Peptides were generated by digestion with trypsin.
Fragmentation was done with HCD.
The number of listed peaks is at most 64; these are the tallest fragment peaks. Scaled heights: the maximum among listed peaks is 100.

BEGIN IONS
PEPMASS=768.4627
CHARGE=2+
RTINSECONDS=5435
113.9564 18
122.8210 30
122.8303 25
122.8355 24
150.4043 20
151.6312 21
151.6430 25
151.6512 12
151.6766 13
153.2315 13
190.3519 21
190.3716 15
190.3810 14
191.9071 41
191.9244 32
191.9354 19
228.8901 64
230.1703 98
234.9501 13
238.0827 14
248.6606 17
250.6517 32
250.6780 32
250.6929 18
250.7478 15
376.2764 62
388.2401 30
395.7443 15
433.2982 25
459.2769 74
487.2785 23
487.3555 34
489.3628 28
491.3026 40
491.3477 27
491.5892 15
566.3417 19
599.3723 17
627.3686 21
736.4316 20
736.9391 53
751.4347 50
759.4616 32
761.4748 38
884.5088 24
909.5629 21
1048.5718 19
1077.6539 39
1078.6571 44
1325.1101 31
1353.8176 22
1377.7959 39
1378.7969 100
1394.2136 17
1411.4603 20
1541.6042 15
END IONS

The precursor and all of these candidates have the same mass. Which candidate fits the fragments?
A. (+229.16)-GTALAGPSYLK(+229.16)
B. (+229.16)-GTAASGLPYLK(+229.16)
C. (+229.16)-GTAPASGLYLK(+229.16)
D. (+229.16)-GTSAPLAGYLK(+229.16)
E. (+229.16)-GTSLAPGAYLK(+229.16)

Answer C: (+229.16)-GTAPASGLYLK(+229.16). b and y ion matches: 6 for A, 6 for B, 8 for C, 4 for D and 4 for E.

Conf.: 99%
Peak labels:
* 230.17 = whole tag
* 376.28 = y1
* 388.24 = b2
* 459.28 = b3
* 489.36 = y2
* 566.34 = y9-NH3^2
* 599.37 = a5
* 627.37 = b5
* 759.46 = p-H2O^2
* 884.51 = b8
* 909.56 = y6
* 1077.65 = y8
* 1078.66 = y8 isotope